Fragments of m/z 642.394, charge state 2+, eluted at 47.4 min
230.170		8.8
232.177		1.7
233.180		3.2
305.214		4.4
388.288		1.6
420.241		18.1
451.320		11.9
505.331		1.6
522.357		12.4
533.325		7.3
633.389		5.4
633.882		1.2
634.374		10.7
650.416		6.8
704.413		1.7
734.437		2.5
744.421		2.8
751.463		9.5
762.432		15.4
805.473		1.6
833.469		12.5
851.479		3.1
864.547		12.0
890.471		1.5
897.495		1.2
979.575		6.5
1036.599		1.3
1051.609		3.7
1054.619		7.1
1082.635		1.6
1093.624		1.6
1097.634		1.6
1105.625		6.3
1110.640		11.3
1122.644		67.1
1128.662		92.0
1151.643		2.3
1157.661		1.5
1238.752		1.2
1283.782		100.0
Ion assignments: y(1) +K[TMTpro] at 451.320; y(2) +A at 522.357; y(4) +GA at 650.416; y(5) +T at 751.463; y(6) +I at 864.547; b(1) +[TMTpro]-D at 420.241; b(2) +I at 533.325; b(3) +T at 634.374; b(5) +GA at 762.432; b(6) +A at 833.469; y(5)-NH3 at 734.437; b(5)-H2O at 744.421; a(2) at 505.331; a(6) at 805.473; precursor-H2O^2 at 633.389; precursor-NH3^2 at 633.882; precursor at 1283.782; whole tag at 305.214
Peptide: [TMTpro]-DITGAAK[TMTpro] (prob. 0.50) / [TMTpro]-DIGTAAK[TMTpro] (prob. 0.25)
Two adjacent residues could be the other way round.
Neutral mass: 1282.773 Da

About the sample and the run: Taxon: Rattus norvegicus. Sample conditions: material: hippocampus; time: young adult (8 weeks old at start); tmt mix: ethanol gavage and water gavage rats; fraction: 4. The protease used was trypsin. The measurements were made on Q Exactive HF.